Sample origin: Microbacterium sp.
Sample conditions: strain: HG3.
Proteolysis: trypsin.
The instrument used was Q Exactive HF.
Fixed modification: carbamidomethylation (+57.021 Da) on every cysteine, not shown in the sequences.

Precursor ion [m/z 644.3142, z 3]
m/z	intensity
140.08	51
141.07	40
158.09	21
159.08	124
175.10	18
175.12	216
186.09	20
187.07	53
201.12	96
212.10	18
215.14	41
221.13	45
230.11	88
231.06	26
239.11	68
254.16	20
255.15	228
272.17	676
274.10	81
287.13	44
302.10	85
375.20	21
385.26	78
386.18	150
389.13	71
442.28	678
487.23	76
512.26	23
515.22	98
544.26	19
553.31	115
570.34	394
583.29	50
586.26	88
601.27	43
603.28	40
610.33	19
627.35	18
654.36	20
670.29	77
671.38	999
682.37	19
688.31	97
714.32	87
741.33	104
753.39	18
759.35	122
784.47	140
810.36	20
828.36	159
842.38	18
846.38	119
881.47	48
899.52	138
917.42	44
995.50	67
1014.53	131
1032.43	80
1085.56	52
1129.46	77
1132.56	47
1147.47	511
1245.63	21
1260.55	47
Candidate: TFHTGGSASADDITQGLPR
Probability correct: 99%
Modified residues: none; Formula: C81H127N25O30; Calculated monoisotopic mass: 1929.9181 Da; Error: +1.4 ppm; Share of listed intensity explained: 86%; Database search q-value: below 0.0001
Assignments:
ion	m/z
y6	671.38
y4	442.28
y2	272.17
b12	1147.47
y5	570.34
y2-NH3	255.15
y1	175.12
b9-H2O	828.36
b3	386.18
y7	784.47
y9	1014.53
int. TG	159.08
b8	759.35
b9	846.38
y5-NH3	553.31
b8-H2O	741.33
b7	688.31
int. TQ	230.11
int. ADD	302.10
int. SAD	274.10
b11	1032.43
y3	385.26
b12-H2O	1129.46
b7-H2O	670.29
b4	487.23
int. SADD	389.13
int. HT	239.11
int. AD	187.07
y10	1085.56
b13	1260.55
a2	221.13
int. TQG	287.13
b10	917.42
b6	601.27
int. IT	215.14
int. TG-H2O	141.07
int. DD	231.06
y1-NH3	158.09
int. QG	186.09
y6-NH3	654.36
y2-H2O	254.16
b5	544.26
int. TQ-H2O	212.10